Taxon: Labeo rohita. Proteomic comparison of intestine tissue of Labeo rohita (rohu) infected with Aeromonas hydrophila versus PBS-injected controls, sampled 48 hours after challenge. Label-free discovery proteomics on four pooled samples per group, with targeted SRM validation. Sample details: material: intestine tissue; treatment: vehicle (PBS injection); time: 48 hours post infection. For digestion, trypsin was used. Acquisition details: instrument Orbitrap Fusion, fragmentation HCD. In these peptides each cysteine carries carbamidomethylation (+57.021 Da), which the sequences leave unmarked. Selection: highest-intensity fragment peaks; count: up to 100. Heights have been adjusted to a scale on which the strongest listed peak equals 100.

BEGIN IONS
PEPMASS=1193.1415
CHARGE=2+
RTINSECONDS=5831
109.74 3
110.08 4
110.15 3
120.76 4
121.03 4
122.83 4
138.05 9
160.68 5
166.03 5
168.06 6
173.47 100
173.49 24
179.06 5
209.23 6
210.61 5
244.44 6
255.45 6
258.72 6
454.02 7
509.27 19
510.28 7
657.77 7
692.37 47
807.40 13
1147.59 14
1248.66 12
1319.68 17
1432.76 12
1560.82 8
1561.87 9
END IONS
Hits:
#1 QGLNLLDAQLATGGIIDPIGSYR	0.90
Theoretical neutral mass: 2384.2700 Da | Precursor mass error: -0.6 ppm | Backbone bonds with an ion: 7 of 22 | From protein: Epiplakin-like protein (ROHU_003980, A0A498NQT4) | Protein's organism: Labeo rohita | Measured neutral mass: 2384.268 Da | Residues whose order the peaks leave open: Q1-A8, G13-I16, P18-R23
Labelled peaks: 509.27: b5-NH3, 692.37: y6, 807.40: y7, 1147.59: y11, 1248.66: y12, 1319.68: y13, 1432.76: y14, 1560.82: y15, 1561.87: b16-NH3